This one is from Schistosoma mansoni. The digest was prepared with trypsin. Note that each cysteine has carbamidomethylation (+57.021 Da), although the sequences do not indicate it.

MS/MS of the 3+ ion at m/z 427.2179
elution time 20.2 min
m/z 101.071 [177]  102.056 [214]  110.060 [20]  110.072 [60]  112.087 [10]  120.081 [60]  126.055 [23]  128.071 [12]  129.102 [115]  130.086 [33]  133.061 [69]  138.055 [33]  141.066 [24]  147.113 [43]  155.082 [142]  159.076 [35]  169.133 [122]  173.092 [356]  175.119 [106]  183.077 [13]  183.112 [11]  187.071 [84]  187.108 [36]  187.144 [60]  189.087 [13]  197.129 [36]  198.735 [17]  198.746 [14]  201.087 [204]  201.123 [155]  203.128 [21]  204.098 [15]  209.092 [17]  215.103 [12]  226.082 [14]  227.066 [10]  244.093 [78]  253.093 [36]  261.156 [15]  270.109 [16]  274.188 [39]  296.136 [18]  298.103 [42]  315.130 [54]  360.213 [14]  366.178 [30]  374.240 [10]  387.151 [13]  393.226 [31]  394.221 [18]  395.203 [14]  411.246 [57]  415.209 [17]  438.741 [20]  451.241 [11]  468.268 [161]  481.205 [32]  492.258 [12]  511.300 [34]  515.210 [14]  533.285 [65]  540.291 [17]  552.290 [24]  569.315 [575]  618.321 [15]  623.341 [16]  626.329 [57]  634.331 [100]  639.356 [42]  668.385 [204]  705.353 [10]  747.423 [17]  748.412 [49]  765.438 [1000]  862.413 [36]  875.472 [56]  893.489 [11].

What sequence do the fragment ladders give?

The precursor m/z of 427.2179 at charge 3+ translates to a neutral mass of 1278.632 Da.

y ladder, read from the C-terminal end, beginning with water plus a proton (19.018):
y1 175.119: +156.101 = R
y2 274.188: +99.069 = V
y3 411.246: +137.058 = H
y4 468.268: +57.022 = G
y5 569.315: +101.047 = T
y6 668.385: +99.070 = V
y7 765.438: +97.053 = P
y8 893.489: +128.051 = Q
Intact peptide (MH+) less the final y ion: 386.15 = an unresolved gap

b-ion series, N-terminus onward, starting at 1.007 (a proton):
b2 201.087: +200.080 = a gap, perhaps A + E
b(n) 387.151: +186.064 = a gap, perhaps W, or A + D, or E + G
b(n) 515.210: +128.059 = Q

Reading, N- to C-terminus: <gap 200.080><gap 186.064>QPVTGHVR (unresolved stretches are given as masses).

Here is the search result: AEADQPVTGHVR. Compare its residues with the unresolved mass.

200.080: AE, 200.080 by calculation
186.064: AD, 186.064 by calculation
Whole peptide: calculated 1278.632 Da, measured 1278.632.

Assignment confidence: 99%
Annotation: Q immonium 101.07, E immonium 102.06, H immonium 110.07, R-NH3 immonium 112.09, int(TG-H2O) 141.07, int(TG) 159.08, int(PV-CO) 169.13, a2 173.09, y1 175.12, b2-H2O 183.08, int(VT-H2O) 183.11, int(AD) 187.07, int(PV) 197.13, b2 201.09, int(VT) 201.12, int(DQ) 244.09, y2 274.19, int(TGH) 296.14, int(ADQ) 315.13, b4 387.15, y3-NH3 394.22, int(VTGH) 395.20, y3 411.25, y8-NH3++ 438.74, y4-NH3 451.24, y4 468.27, int(PVTGH) 492.26, b5 515.21, y5-NH3 552.29, y5 569.32, y6 668.39, y7-H2O 747.42, y7-NH3 748.41, y7 765.44, y8 893.49
Looks chimeric with: DIDHLNK [z=2] - y1 147.11, y2 261.16, y3 374.24, b4 481.21, y4 511.30, y5 626.33